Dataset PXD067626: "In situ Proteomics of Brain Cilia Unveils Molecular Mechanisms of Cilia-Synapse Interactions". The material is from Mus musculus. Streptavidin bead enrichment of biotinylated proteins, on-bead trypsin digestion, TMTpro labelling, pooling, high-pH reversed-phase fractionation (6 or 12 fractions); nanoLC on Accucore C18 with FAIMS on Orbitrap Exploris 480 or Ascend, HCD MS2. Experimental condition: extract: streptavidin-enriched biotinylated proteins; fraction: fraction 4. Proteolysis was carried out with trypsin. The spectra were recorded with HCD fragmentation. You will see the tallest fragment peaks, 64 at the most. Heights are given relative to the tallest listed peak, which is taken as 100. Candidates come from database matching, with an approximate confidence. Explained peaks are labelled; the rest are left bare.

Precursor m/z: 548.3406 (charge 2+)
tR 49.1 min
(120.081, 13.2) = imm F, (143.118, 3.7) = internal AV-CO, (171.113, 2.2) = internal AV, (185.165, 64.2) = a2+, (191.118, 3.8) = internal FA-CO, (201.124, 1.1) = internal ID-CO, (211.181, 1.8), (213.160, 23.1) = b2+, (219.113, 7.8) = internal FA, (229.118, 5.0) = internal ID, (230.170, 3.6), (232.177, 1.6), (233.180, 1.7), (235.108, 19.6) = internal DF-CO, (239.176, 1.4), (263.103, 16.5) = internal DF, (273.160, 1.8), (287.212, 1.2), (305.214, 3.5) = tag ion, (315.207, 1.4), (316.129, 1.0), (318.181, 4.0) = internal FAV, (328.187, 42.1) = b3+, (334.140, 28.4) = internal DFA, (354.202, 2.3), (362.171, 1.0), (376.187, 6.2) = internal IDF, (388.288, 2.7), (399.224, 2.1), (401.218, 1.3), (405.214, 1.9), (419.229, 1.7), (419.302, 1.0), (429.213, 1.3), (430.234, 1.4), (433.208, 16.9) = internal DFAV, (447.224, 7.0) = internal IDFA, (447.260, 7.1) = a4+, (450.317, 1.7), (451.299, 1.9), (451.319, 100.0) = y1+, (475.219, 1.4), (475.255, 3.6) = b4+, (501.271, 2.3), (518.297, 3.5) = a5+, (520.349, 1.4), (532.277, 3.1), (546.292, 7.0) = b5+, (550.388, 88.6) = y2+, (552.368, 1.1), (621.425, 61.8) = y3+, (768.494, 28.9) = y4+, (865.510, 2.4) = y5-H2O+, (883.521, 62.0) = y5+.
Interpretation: VIDFAVK(tmtpro)
Posterior probability: 95%
Alternative assignments: none
Molecular formula: C46[13C]7H87N9[15N]2O13 | Calculated mass: 1094.6660 Da | Precursor error: +0.6 ppm | Matched intensity: 93% | Bonds covered: 5 of 6 | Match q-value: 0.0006 | Precursor neutral mass: 1094.667 Da | Residues the ladder does not order: V1-I2